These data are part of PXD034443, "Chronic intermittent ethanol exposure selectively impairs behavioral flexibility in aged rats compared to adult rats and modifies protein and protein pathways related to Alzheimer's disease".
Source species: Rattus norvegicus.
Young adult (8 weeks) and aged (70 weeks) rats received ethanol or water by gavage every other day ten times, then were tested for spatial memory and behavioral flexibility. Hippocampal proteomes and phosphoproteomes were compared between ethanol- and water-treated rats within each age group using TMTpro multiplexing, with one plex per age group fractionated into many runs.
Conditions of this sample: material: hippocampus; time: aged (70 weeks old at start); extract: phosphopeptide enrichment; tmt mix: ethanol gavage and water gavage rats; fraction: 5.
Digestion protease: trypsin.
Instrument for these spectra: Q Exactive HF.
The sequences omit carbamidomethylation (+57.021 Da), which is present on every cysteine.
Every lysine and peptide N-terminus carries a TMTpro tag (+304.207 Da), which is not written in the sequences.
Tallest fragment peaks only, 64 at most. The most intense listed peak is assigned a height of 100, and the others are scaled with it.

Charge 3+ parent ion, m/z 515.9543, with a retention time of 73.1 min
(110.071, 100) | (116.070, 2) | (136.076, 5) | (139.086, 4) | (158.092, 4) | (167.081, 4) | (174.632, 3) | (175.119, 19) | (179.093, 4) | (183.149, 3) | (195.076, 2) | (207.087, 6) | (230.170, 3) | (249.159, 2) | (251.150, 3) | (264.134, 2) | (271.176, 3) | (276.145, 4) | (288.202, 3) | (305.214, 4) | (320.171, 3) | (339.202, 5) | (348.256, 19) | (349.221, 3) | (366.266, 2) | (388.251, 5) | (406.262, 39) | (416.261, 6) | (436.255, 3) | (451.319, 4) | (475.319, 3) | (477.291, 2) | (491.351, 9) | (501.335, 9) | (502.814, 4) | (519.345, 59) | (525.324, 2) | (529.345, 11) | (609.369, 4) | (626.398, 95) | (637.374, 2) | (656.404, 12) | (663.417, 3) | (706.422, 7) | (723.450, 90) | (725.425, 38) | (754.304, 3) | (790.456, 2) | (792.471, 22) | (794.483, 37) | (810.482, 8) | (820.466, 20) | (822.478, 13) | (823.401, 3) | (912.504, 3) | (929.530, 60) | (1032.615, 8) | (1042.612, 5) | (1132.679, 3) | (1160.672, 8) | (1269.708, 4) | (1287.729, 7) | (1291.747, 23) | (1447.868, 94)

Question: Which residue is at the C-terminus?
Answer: Residue: arginine (R).

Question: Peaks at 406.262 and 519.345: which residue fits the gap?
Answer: For a gap of 113.083, the match is leucine or isoleucine (L/I), with residue mass 113.084.

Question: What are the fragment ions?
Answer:
- 110.071: imm. H
- 626.398: y5
- 723.450: y6
- 929.530: y8-H3PO4
- 519.345: b2
- 406.262: b1
- 725.425: b4-H3PO4
- 792.471: y7-H3PO4
- 175.119: y1
- 822.478: b5-H3PO4
- 656.404: b3
- 529.345: y4
- 501.335: b2-H2O
- 491.351: a2
- 1160.672: b8-H3PO4
- 1032.615: b7-H3PO4
- 706.422: y6-NH3
- 416.261: y3
- 1042.612: y9-H3PO4
- 339.202: int PLQ
- 305.214: whole tag
- 158.092: y1-NH3
- 609.369: y5-NH3
- 271.176: y2-NH3
- 251.150: int LH
- 436.255: int PPLQ
- 823.401: b4
- 288.202: y2

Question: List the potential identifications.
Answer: TLHS(+79.97)PPLQLR (0.99)

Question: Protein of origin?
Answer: Inositol hexakisphosphate and diphosphoinositol-pentakisphosphate kinase 1 (Ppip5k1, P0C644), residues 1146 to 1155.

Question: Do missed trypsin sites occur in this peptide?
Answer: None present.